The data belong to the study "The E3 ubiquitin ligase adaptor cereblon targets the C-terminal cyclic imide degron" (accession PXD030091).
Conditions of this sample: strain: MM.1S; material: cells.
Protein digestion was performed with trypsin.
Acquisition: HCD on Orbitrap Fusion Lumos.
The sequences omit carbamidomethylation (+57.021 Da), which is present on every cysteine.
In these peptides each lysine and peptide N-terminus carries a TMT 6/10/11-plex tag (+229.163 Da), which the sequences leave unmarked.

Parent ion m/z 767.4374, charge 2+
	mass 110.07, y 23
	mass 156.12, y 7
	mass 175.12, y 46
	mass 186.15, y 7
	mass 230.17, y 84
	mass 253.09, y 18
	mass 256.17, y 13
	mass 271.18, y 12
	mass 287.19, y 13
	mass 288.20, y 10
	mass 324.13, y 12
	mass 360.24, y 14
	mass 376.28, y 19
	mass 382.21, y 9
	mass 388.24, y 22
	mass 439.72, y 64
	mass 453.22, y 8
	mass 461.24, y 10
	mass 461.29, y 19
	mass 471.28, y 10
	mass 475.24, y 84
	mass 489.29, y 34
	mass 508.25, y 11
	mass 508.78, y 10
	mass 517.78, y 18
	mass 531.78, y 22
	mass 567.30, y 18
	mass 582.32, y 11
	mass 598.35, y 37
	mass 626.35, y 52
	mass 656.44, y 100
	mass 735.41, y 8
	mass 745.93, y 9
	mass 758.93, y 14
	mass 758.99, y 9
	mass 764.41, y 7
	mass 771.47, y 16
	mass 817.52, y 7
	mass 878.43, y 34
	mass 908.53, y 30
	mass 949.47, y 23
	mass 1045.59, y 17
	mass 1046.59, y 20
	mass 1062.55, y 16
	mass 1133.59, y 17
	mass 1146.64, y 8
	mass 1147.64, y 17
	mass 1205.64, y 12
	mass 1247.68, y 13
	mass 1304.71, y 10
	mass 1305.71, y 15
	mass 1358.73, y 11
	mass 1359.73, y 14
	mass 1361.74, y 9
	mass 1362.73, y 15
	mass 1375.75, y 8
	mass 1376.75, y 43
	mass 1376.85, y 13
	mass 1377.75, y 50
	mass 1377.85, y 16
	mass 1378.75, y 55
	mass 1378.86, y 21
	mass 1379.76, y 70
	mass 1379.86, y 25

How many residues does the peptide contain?
Number of residues: 12.

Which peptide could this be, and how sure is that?
GTTHHDALAILR
Certainty: 0.99

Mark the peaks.
656.44	y6
475.24	b7²⁺
230.17	intact tag
439.72	b6²⁺
626.35	b4
175.12	y1
598.35	a4
878.43	b6
489.29	b3
908.53	y8
949.47	b7
110.07	immonium H
388.24	b2
531.78	b8²⁺
1046.59	y9+i
461.29	a3
253.09	int(HD)
567.30	b9²⁺
1045.59	y9
1133.59	b9
771.47	y7
1062.55	b8
360.24	a2
287.19	b1
256.17	int(ALA)
1247.68	y11
324.13	int(HDA)
271.18	y2-NH3
288.20	y2
471.28	b3-H2O
1146.64	y10